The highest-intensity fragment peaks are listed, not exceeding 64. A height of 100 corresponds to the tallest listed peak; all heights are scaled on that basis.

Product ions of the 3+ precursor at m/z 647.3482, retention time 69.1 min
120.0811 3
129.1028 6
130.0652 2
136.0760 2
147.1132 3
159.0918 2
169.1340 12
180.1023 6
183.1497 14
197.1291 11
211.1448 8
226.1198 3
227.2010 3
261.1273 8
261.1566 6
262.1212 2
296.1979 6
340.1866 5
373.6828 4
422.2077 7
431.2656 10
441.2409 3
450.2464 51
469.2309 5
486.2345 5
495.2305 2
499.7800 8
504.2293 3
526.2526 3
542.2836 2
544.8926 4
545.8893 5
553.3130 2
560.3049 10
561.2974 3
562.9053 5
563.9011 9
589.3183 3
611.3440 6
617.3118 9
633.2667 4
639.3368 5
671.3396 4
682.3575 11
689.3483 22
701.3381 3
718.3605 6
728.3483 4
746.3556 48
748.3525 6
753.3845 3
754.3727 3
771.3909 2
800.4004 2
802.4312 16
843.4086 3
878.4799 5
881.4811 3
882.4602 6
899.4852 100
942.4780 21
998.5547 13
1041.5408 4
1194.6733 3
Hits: {"LM(+15.99)LGWEPVVPLEEGLNK": "very high, 99%"}
PTMs: oxidation on M2
Mass error: +5.3 ppm
Taxon: Homo sapiens
Observed mass: 1939.023 Da
Residues the ladder does not order: L1-M2, L3-W5, G14-L15
Ions assigned: 129.1028 -> y1-H2O, 147.1132 -> y1, 159.0918 -> imm. W, 183.1497 -> PL-CO internal, 197.1291 -> b2-CH4SO, 211.1448 -> PL internal, 261.1273 -> b2, 261.1566 -> y2, 296.1979 -> PVV internal, 340.1866 -> PLE internal, 431.2656 -> y4, 441.2409 -> y8-H2O++, 450.2464 -> y8++, 469.2309 -> PLEE internal, 486.2345 -> LGWE internal, 499.7800 -> y9++, 504.2293 -> M(+15.99)LGW internal, 526.2526 -> PLEEG internal, 553.3130 -> b5-CH4SO, 560.3049 -> y5, 589.3183 -> a5, 617.3118 -> b5, 639.3368 -> PLEEGL internal, 671.3396 -> y6-H2O, 682.3575 -> b6-CH4SO, 689.3483 -> y6, 718.3605 -> a6, 728.3483 -> b6-H2O, 746.3556 -> b6, 802.4312 -> y7, 843.4086 -> b7, 878.4799 -> b8-CH4SO, 881.4811 -> y8-H2O, 882.4602 -> y8-NH3, 899.4852 -> y8, 942.4780 -> b8, 998.5547 -> y9, 1041.5408 -> b9, 1194.6733 -> y11

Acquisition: Derived from Homo sapiens. The sample was digested using trypsin. Precursors were fragmented using HCD.